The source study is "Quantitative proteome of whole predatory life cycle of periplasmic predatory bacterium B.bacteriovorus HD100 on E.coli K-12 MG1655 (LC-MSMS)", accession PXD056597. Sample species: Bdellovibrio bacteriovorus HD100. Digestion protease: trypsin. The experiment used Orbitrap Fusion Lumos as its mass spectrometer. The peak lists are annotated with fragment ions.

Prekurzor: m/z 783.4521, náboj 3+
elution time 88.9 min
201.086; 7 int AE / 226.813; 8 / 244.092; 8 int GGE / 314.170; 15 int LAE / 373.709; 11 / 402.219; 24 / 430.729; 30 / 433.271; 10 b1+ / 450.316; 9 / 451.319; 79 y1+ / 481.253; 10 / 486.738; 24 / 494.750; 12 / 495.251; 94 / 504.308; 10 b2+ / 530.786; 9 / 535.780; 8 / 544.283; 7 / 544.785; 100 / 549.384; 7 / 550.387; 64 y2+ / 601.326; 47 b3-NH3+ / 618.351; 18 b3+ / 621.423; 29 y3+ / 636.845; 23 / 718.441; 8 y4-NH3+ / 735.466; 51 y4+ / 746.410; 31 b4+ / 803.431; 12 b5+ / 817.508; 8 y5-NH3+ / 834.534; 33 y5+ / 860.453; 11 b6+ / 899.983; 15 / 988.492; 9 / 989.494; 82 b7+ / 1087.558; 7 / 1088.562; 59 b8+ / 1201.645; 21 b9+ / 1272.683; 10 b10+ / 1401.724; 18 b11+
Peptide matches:
- [TMTpro]-QANQGGEVLAEIVNAVK[TMTpro] (confident, 99%)
Elemental formula: C90[13C]14H176N24[15N]4O32; Intensity explained: 61%; Bonds covered: 16 of 16; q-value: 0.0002; Protein: Mcp protein (mcp, Q6MPC5)